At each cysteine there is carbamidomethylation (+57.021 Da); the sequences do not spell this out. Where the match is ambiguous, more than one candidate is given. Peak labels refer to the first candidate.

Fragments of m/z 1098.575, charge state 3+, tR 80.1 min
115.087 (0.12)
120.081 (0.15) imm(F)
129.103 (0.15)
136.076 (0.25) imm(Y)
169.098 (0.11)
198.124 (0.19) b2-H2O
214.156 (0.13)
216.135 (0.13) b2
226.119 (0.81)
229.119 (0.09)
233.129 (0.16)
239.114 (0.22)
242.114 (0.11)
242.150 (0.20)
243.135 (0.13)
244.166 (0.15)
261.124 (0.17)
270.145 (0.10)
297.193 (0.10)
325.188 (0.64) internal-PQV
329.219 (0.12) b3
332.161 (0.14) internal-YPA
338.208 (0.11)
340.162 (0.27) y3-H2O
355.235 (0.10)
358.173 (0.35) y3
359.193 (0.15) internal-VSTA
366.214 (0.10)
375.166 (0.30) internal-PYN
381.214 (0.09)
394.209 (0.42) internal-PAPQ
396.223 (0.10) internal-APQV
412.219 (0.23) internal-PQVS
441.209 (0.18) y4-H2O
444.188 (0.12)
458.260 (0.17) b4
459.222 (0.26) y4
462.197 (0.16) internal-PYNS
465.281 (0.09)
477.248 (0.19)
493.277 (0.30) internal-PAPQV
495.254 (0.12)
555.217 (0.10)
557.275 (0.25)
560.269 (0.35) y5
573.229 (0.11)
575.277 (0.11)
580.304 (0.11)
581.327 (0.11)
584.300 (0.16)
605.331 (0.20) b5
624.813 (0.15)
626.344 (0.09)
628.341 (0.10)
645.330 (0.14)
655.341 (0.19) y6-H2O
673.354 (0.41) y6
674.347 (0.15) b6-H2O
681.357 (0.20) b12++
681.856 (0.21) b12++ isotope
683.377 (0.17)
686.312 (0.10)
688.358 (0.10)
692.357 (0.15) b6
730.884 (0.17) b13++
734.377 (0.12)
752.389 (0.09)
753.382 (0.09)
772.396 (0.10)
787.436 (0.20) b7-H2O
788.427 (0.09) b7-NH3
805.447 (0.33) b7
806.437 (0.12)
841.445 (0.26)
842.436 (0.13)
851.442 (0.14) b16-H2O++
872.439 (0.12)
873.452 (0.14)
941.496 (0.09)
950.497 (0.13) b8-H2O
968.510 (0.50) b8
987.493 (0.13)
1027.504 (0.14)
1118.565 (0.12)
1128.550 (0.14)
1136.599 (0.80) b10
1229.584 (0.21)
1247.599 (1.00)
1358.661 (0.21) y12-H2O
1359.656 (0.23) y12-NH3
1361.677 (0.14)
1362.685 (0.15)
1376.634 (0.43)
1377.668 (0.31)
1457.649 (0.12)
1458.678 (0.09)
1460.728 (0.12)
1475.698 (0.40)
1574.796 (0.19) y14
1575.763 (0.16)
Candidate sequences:
1. SKLEFSIYPAPQVSTAVVEPYNSILTTHTT: confident
Modifications: none
Molecular formula: C150H233N35O48
Theoretical neutral mass: 3292.6867 Da
Intensity explained: 47%
Order not shown by the fragments: S1-K2, P9-A10, P11-Q12, S14-A16, V17-I24, H28-T30

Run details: The sample under study is from Homo sapiens. Recorded for this sample: clinical group: histologically normal; time: adult; material: retina; extract: SDS-PAGE gel protein fractionation; method: gel fractionation, LTQ Orbitrap Elite; fraction: 22. Precursors were fragmented using HCD.